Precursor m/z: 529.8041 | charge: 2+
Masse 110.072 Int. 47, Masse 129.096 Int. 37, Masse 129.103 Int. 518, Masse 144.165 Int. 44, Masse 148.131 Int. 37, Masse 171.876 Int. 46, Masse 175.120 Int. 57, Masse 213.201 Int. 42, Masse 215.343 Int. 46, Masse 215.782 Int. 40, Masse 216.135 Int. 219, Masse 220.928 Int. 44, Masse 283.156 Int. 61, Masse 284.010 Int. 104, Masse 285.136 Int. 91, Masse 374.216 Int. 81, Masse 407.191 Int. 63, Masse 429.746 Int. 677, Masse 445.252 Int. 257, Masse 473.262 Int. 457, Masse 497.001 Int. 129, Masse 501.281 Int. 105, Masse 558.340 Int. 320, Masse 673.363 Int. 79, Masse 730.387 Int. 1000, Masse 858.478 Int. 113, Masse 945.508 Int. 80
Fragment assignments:
ion	m/z
y1	175.120
y3	374.216
y4	445.252
y5	558.340
y6	673.363
y7	730.387
y8	858.478
y8^2	429.746
y9	945.508
y9^2	473.262
int SK	216.135
Assignment: LSKGDIAQAR
Confidence: 99%
Chemical formula: C44H79N15O15
Monoisotopic mass: 1057.5880 Da
Mass error: +5.3 ppm
Precursor neutral mass: 1057.594 Da

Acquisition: Organism(s): Homo sapiens. Digestion enzyme: trypsin. Ion dissociation was performed by HCD.